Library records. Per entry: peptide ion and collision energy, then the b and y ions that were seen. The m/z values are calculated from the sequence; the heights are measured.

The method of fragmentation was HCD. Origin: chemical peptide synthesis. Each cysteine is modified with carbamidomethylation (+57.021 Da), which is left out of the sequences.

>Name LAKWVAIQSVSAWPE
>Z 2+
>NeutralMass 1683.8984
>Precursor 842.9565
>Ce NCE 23
ProductMz	Rel. Int.	Ion
245.113	100	y2
431.193	11	y3
499.303	2	b4
589.262	2	y5
598.371	7	b5
627.864	2	b12++
669.408	4	b6
720.904	6	b13++
769.430	3	b14++
775.362	2	y7
782.492	10	b7
903.421	4	y8
910.551	4	b8
1096.651	4	b10
1183.683	1	b11
1254.720	7	b12
1440.800	25	b13
//

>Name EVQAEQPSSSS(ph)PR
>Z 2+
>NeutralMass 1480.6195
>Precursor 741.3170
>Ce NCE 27
ProductMz	Rel. Int.	Ion
175.119	4	y1
229.118	5	b2
272.172	20	y2
357.177	21	b3
399.163	2	y7++
428.214	15	b4
439.170	4	y3
463.192	1	y8++
526.202	4	y4
557.257	17	b5
613.234	5	y5
627.262	10	y11++
676.796	2	y12++
685.315	11	b6
797.319	100	y7
925.378	6	y8
956.432	5	b9
1054.420	14	y9
1125.457	22	y10
//

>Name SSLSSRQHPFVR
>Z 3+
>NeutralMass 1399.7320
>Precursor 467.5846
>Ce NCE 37
ProductMz	Rel. Int.	Ion
175.071	18	b2
175.119	40	y1
259.658	30	y4++
274.187	13	y2
288.155	2	b3
328.187	2	y5++
421.256	35	y3
470.267	2	y7++
513.783	16	y8++
518.309	85	y4
557.299	100	y9++
613.841	61	y10++
618.321	10	b6
655.367	13	y5
657.357	34	y11++
746.379	9	b7
783.426	10	y6
883.438	8	b8
//

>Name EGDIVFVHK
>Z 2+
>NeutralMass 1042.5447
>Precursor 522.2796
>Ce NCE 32
ProductMz	Rel. Int.	Ion
147.113	28	y1
284.172	66	y2
302.098	33	b3
315.192	5	y5++
371.734	7	y6++
383.240	23	y3
415.182	5	b4
457.758	7	y8++
530.309	87	y4
629.377	100	y5
742.461	18	y6
857.488	11	y7
897.446	5	b8
914.509	6	y8
//

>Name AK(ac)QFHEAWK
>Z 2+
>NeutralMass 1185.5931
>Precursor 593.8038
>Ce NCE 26
ProductMz	Rel. Int.	Ion
147.113	51	y1
242.150	70	b2
333.192	13	y2
370.208	10	b3
404.229	11	y3
533.272	18	y4
558.285	54	y8++
670.331	25	y5
783.378	25	b6
817.399	45	y6
854.416	41	b7
945.458	100	y7
1040.495	36	b8
//

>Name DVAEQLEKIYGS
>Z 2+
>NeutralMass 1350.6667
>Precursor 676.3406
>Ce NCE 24
ProductMz	Rel. Int.	Ion
106.050	8	y1
163.071	34	y2
215.103	38	b2
286.140	29	b3
326.135	63	y3
415.182	22	b4
439.219	8	y4
457.235	38	b8++
469.253	5	y8++
513.777	16	b9++
533.774	5	y9++
543.241	15	b5
567.314	21	y5
569.293	15	y10++
595.309	12	b10++
623.819	13	b11++
656.325	20	b6
696.356	31	y6
785.368	22	b7
809.440	29	y7
913.463	27	b8
937.499	22	y8
1026.547	100	b9
1066.542	13	y9
1137.579	15	y10
1189.610	22	b10
1246.631	2	b11
//

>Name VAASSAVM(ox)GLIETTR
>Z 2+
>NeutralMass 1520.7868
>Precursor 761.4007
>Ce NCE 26
ProductMz	Rel. Int.	Ion
171.113	37	b2
175.119	5	y1
242.150	26	b3
276.167	11	y2
329.182	16	b4
377.214	25	y3
416.214	14	b5
468.745	3	y8++
487.251	33	b6
506.257	52	y4
518.279	8	y9++
553.797	4	y10++
586.320	17	b7
597.313	8	y11++
619.341	42	y5
640.829	14	y12++
676.348	22	y13++
711.867	7	y14++
732.425	12	y6
733.355	11	b8
789.446	83	y7
903.460	10	b10
936.482	100	y8
1016.544	8	b11
1035.550	74	y9
1106.587	41	y10
1145.587	2	b12
1193.620	42	y11
1280.651	27	y12
1351.689	16	y13
1422.726	3	y14
//